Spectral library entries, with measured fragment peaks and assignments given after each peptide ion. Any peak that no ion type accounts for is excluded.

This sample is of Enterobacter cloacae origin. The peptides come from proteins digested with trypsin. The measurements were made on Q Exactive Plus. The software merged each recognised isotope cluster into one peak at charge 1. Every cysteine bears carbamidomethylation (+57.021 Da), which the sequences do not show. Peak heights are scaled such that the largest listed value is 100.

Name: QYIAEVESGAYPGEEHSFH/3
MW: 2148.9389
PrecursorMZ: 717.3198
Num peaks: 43
155.082 1 internal PG
156.077 7 y1
157.134 2 internal IA-CO
185.128 2 internal IA
201.087 6 internal AE
201.123 3 internal EV-CO
216.098 2 internal SGA
229.118 4 internal EV
264.135 10 a2
274.120 2 b2-H2O
292.130 8 b2
300.156 2 internal AEV
314.171 2 internal IAE
345.142 2 internal ESGA
387.203 2 b3-H2O
388.187 9 b3-NH3
390.177 3 y3
429.200 1 internal AEVE
459.224 5 b4-NH3
527.237 5 y4
550.224 2 internal PGEEH
587.285 4 b5-H2O
588.268 4 b5-NH3
605.296 2 b5
637.258 5 internal PGEEHS
656.279 3 y5
676.362 1 a6
686.356 6 b6-H2O
704.363 3 b6
815.396 3 b7-H2O
833.398 2 b7
842.344 9 y7
921.385 6 y8-H2O
939.397 100 y8
959.447 7 b9-H2O
1030.486 10 b10-H2O
1102.458 16 y9
1173.504 2 y10
1193.551 2 b11-H2O
1230.519 4 y11
1317.552 6 y12
1446.594 1 y13
1745.755 1 y16
P(correct): 99%